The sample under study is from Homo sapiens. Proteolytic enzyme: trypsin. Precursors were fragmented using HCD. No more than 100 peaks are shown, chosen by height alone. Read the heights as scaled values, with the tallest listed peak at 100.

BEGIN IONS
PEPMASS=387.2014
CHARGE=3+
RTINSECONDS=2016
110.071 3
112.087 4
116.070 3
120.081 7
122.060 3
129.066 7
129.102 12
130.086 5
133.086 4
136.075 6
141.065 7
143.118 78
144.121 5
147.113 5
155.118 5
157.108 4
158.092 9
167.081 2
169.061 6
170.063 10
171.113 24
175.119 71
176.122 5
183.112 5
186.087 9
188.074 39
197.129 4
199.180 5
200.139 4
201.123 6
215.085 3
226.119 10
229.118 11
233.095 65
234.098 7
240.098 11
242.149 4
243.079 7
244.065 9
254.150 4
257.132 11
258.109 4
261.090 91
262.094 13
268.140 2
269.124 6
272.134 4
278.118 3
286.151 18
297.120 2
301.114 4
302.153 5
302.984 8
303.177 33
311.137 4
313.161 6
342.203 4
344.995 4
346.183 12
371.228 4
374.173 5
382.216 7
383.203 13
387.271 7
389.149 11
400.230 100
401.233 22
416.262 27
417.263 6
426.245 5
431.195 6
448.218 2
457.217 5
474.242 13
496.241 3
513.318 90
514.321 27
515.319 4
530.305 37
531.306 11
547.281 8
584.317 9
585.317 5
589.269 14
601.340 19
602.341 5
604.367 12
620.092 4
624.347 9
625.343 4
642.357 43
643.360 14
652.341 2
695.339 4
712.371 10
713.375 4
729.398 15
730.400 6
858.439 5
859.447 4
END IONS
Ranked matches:
- AVMEQANLQR [0.99]
Mods: none; Precursor error: +0.7 ppm; Share of listed intensity explained: 33%; Cleavages seen: 8 of 9; Protein match: Heat shock 70 kDa protein 4L (HSPA4L, O95757); Position in protein: 323-332; Protein's organism: Homo sapiens
Identified fragments: 112.087 = Imm-R-NH3; 143.118 = a2; 144.121 = a2 13C; 157.108 = y1-H2O; 158.092 = y1-NH3; 171.113 = b2; 175.119 = y1; 176.122 = y1 13C; 286.151 = y2-NH3; 302.153 = b3; 303.177 = y2; 389.149 = int MEQ; 416.262 = y3; 417.263 = y3 13C; 431.195 = b4; 530.305 = y4; 531.306 = y4 13C; 584.317 = y5-NH3; 585.317 = y5-NH3 13C; 601.340 = y5; 602.341 = y5 13C; 712.371 = y6-NH3; 713.375 = y6-NH3 13C; 729.398 = y6; 730.400 = y6 13C; 858.439 = y7; 859.447 = y7 13C